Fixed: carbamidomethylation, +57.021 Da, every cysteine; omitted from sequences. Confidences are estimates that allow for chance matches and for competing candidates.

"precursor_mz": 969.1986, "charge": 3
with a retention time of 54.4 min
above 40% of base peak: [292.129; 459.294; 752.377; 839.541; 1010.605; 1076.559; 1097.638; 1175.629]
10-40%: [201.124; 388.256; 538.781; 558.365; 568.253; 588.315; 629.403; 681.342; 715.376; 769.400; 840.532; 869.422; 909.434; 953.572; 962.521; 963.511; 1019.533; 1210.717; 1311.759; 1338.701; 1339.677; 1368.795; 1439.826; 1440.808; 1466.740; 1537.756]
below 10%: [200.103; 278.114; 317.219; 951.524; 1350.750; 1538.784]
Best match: DIMAHLAPLGGVYQAGTLSGNPIAVAAGLK
How sure: 0.99
Modifications: none
Formula: C130H213N35O38S
Theoretical neutral mass: 2904.5531 Da
Mass error: +7.2 ppm
Bond coverage: 21 of 29
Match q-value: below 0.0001
Marked peaks:
m/z 200.10: internal QA
m/z 201.12: a2
m/z 292.13: internal YQ
m/z 317.22: y3
m/z 388.26: y4
m/z 459.29: y5
m/z 538.78: b11²⁺
m/z 558.37: y6
m/z 568.25: b5
m/z 588.32: b12²⁺
m/z 629.40: y7
m/z 681.34: b6
m/z 752.38: b7
m/z 769.40: b15²⁺
m/z 839.54: y9
m/z 953.57: y10
m/z 962.52: b9
m/z 963.51: parent-NH3³⁺
m/z 1010.61: y11
m/z 1019.53: b10
m/z 1076.56: b11
m/z 1097.64: y12
m/z 1175.63: b12
m/z 1210.72: y13
m/z 1311.76: y14
m/z 1338.70: b13
m/z 1350.75: y15-H2O
m/z 1368.80: y15
m/z 1439.83: y16
m/z 1466.74: b14
m/z 1537.76: b15

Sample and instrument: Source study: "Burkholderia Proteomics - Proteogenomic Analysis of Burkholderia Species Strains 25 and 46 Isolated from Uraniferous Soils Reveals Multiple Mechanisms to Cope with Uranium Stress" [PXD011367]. Organism(s): Burkholderia sp. H5.7(2011). Conditions of this sample: strain: SRS-46; genome: SAMN08567954; material: cells; treatment: untreated (no uranium); dose: 0 µM uranium; time: 1 day; medium: 4 M medium with 0.04% yeast extract. Cleavage enzyme: trypsin. The data come from Q Exactive.